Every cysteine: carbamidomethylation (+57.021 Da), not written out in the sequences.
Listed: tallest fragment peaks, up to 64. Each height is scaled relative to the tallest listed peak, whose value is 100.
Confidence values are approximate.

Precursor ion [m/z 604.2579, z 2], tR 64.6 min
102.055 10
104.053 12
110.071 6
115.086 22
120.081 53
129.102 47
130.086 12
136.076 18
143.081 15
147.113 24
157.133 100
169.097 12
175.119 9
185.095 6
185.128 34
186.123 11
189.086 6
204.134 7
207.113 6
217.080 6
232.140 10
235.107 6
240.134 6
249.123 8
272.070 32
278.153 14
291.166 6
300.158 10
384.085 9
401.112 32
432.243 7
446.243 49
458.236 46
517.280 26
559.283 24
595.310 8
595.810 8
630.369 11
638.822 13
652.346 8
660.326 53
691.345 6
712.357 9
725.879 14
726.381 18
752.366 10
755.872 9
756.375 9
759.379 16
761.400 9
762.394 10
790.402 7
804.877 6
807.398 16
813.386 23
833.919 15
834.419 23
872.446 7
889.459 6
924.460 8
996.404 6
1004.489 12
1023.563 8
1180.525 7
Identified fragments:
y_1 +R 175.119
y_2 +G 232.140
y_4 +PE 458.236
y_5 +T 559.283
y_6 +T 660.326
y_7 +F 807.398
b_2 +CQ(-17.03) 272.070
b_3 +E 401.112
b_3-NH3 384.085
TTP internal 300.158
imm. E 102.055
imm. F 120.081
Sequences that fit: {"CQ(-17.03)EFTTPEGR": 0.75, "something unlisted": 0.25}
Precursor neutral mass: 1206.501 Da

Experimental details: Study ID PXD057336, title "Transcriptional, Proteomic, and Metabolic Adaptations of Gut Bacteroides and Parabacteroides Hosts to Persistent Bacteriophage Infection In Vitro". The study asks how gut Bacteroides and Parabacteroides hosts adapt to persistent phage infection (crAss-like and other phages), allowing phage and host to coexist. Four phage-host pairs were serially co-cultured with phage, or without phage as controls, for 5 days in FAB medium, with 4 biological replicates each. Cell pellets and culture supernatants were collected at mid-log phase on day 5 for proteomics. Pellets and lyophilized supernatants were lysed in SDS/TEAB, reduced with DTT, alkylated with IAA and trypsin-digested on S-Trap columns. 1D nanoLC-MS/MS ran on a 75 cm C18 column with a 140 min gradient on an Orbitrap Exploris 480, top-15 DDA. Digestion was done with trypsin. Fragment spectra were generated by HCD and measured on Orbitrap Exploris 480.